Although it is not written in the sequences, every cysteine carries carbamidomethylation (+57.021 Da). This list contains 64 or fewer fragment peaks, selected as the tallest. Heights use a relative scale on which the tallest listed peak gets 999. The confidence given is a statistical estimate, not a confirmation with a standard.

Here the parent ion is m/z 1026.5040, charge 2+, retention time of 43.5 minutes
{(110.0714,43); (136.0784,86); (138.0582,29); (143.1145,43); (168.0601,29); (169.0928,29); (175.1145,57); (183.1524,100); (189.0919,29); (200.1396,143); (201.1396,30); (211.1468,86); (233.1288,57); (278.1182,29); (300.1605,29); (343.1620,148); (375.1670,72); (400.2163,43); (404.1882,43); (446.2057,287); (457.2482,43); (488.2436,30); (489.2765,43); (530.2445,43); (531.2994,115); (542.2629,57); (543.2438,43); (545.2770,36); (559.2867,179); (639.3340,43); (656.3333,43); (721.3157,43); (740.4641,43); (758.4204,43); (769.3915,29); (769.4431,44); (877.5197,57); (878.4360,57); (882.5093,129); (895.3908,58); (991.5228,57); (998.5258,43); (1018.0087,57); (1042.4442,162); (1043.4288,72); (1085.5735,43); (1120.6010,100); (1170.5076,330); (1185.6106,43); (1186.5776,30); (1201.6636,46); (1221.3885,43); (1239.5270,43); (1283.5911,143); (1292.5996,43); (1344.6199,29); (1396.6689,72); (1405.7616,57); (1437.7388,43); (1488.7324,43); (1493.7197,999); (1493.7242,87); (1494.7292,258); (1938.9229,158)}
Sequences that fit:
  IPYNAPLIQFSSWMGGDR	almost certain
PTMs: none
Molecular formula: C94H138N24O26S
Calculated mass: 2050.9935 Da
Error: -0.0 ppm
Bond coverage: 10 of 17
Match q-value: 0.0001
Assignments:
y4: 404.1882
y6: 721.3157
y9: 1042.4442
y10: 1170.5076
y11: 1283.5911
y12: 1396.6689
y13: 1493.7197
y17: 1938.9229
b2: 211.1468
b4: 488.2436
b5: 559.2867
b6: 656.3333
b8: 882.5093
b5-17: 542.2629
a2: 183.1524
p-17^2+: 1018.0087
int. PYN: 375.1670
int. PYNA: 446.2057
imm Y: 136.0784
y13 iso1: 1494.7292

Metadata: Sampled organism(s): Actinidia chinensis. Extracellular vesicles (pollensomes) were isolated from the medium of kiwi pollen germinated in vitro and profiled by proteomics. The aim was to characterise the vesicle proteome and its markers such as ALIX homolog. Enzymatic digestion was performed using trypsin. Measurements were performed with TripleTOF 6600 as the instrument.